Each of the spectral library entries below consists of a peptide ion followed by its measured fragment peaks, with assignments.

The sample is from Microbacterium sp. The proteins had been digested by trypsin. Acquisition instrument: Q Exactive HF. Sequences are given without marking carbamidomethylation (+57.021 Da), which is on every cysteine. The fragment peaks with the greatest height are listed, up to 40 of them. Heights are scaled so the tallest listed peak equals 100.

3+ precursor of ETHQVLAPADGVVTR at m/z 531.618
    110.072; 27 <immonium H>
    129.103; 8
    141.066; 16
    141.103; 66 <int. AP-CO>
    158.093; 7 <y1-NH3>
    159.077; 25 <int. AD-CO>
    169.097; 51 <int. AP>
    175.119; 49 <y1>
    187.072; 7 <int. AD>
    239.115; 8 <int. TH>
    259.139; 13 <y2-NH3>
    266.125; 20 <int. HQ>
    276.166; 14 <y2>
    284.124; 41 <int. PAD>
    341.147; 8 <int. PADG>
    350.148; 9 <b3-H2O>
    358.209; 6 <y3-NH3>
    367.172; 17 <int. THQ>
    368.156; 6 <b3>
    375.236; 54 <y3>
    385.188; 5
    474.305; 8 <y4>
    478.205; 22 <b4-H2O>
    478.276; 6 <int. HQVL>
    496.214; 41 <b4>
    546.301; 17
    549.351; 6
    577.272; 27 <b5-H2O>
    595.281; 55 <b5>
    629.325; 5 <y6-NH3>
    646.353; 100 <y6>
    666.321; 16
    680.365; 7
    690.354; 8 <b6-H2O>
    708.372; 31 <b6>
    717.388; 88 <y7>
    779.404; 55 <b7>
    796.435; 15 <y8-H2O>
    814.444; 69 <y8>
    885.486; 6 <y9>
Estimated confidence: almost certain

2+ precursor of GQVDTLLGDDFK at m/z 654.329
    110.072; 8
    120.081; 18 <immonium F>
    129.066; 17
    129.103; 14 <y1-H2O>
    136.076; 19
    141.066; 5
    147.113; 8 <y1>
    152.035; 8
    169.061; 37 <b2-NH3>
    175.119; 5
    183.113; 5
    186.087; 100 <b2>
    187.144; 11 <int. TL-CO>
    204.134; 8
    207.113; 6
    215.140; 5 <int. TL>
    240.133; 5
    285.156; 5 <b3>
    294.181; 22 <y2>
    409.209; 5 <y3>
    581.256; 34 <y5>
    694.341; 22 <y6>
    807.419; 7 <y7>
    908.468; 7 <y8>
    1023.494; 31 <y9>
    1122.570; 24 <y10>
Estimated confidence: almost certain

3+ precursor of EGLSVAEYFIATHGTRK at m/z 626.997
    129.102; 27 <y1-H2O>
    136.076; 67 <immonium Y>
    141.103; 29
    143.118; 28 <int. GL-CO>
    159.077; 23 <a2>
    159.113; 72 <int. SV-CO>
    169.061; 42 <b2-H2O>
    169.097; 13 <int. SV-H2O>
    171.113; 24 <int. GL>
    173.092; 24 <int. AT>
    173.129; 55 <int. LS-CO>
    175.119; 30
    183.113; 21 <int. LS-H2O>
    187.072; 62 <b2>
    187.108; 31 <int. SV>
    201.087; 41 <int. AE>
    201.124; 13 <int. LS>
    203.122; 12
    240.134; 11 <int. GLS-H2O>
    254.150; 31
    258.146; 22 <int. GLS>
    282.145; 27 <b3-H2O>
    293.113; 11 <int. EY>
    311.137; 11 <int. YF>
    341.183; 19
    351.167; 82
    364.150; 39 <int. AEY>
    369.177; 62 <b4-H2O>
    387.185; 10 <b4>
    422.240; 22
    450.234; 12
    461.284; 30 <y4>
    598.342; 37 <y5>
    699.394; 55 <y6>
    770.424; 100 <y7>
    883.509; 61 <y8>
    922.469; 21
    1022.478; 13
    1030.590; 45 <y9>
    1193.646; 13 <y10>
Estimated confidence: almost certain